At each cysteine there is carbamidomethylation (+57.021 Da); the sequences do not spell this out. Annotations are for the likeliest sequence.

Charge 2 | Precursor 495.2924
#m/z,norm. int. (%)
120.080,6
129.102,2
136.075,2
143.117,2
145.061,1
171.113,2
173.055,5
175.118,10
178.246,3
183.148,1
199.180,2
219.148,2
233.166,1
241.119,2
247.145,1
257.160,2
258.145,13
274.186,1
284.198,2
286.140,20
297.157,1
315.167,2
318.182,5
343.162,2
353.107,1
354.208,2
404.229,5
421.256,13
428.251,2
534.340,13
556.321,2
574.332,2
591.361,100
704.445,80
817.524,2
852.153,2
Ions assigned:
m/z 175.12: y1
m/z 274.19: y2
m/z 421.26: y3
m/z 534.34: y4
m/z 591.36: y5
m/z 704.45: y6
m/z 817.52: y7
m/z 173.06: b2
m/z 286.14: b3
m/z 257.16: y2-NH3
m/z 404.23: y3-NH3
m/z 574.33: y5-NH3
m/z 145.06: a2
m/z 258.15: a3
m/z 143.12: int GL-CO
m/z 171.11: int GL
m/z 219.15: int FV-CO
m/z 247.15: int FV
m/z 284.20: int GLL
m/z 318.18: int GIF
m/z 120.08: Imm-F
Proposed sequence: DGLLGIFVR (confidence 99%)
Molecular formula: C46H76N12O12
Calculated mass: 988.5706 Da
Mass error: -0.3 ppm
Bond coverage: 7 of 8
Protein match: Dynein heavy chain hydrolytic ATP-binding dynein motor region domain-containing protein (g.6685, A0A1B6FXX6)
Position in protein: 242-250
Order not fixed by the main ion series: D1-G2

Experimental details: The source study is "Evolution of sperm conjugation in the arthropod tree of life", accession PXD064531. Sample conditions: organism: Cuerna striata; material: spermatostyles (pooled from several males); extract: SDS-PAGE gel slice, in-gel tryptic digest; fraction: gel slice 2. Proteins were digested with trypsin. Source instrument: Orbitrap Fusion Lumos.